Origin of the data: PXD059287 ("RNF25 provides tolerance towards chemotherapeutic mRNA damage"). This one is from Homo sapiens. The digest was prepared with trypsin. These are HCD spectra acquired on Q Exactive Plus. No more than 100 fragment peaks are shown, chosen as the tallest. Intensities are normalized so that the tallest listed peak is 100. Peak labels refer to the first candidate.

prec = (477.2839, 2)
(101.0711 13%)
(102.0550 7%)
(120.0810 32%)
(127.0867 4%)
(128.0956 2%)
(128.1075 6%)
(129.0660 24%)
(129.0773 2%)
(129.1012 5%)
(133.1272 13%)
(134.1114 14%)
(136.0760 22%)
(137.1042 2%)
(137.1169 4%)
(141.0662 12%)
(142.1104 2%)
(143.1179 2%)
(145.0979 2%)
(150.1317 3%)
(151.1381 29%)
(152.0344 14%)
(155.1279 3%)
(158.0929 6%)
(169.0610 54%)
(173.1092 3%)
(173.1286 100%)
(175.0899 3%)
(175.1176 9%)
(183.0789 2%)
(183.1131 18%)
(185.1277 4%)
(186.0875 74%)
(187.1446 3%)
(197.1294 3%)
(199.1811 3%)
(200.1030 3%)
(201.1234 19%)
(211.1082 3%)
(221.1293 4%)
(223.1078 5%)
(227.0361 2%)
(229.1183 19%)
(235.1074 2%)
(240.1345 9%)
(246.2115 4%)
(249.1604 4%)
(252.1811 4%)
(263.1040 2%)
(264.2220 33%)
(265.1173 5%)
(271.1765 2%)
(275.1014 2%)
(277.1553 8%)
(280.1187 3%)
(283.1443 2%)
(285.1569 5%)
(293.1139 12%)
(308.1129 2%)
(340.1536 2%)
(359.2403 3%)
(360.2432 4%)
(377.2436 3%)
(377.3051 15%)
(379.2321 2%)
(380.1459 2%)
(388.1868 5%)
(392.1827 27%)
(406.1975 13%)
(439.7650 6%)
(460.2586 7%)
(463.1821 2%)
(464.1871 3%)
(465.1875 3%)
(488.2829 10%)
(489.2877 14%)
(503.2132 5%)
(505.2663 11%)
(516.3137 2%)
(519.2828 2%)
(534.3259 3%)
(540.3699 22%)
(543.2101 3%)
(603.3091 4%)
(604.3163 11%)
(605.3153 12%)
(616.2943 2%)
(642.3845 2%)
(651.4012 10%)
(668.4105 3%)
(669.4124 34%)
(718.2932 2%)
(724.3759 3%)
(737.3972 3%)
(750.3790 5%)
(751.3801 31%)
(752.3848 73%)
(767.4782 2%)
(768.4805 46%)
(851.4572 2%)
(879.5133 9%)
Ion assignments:
y1 +K[Label:2H(4)]: 151.1381
y2 +L: 264.2220
y3 +L: 377.3051
y4 +Y: 540.3699
y5 +E: 669.4124
y6 +V: 768.4805
b2 +GQ: 186.0875
b3 +V: 285.1569
y1-H2O: 133.1272
y1-NH3: 134.1114
y2-H2O: 246.2115
y5-H2O: 651.4012
y7-NH3: 879.5133
y7-H2O++: 439.7650
b2-NH3: 169.0610
a2: 158.0929
internal EYL-H2O: 388.1868
internal VEY: 392.1827
internal EYL: 406.1975
internal VEYL: 505.2663
internal EYLL: 519.2828
Q immonium: 101.0711
E immonium: 102.0550
Y immonium: 136.0760
Candidate sequences: {"GQVEYLLK[Label:2H(4)]": 0.99}
Modified residues: a SILAC label on K8 | Share of listed intensity explained: 44% | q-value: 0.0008 | Source protein: Chromobox protein homolog 5 (CBX5, P45973) | Location: 33-40 | Taxon: Homo sapiens | Neutral mass: 952.553 Da | Residues whose order the peaks leave open: G1-Q2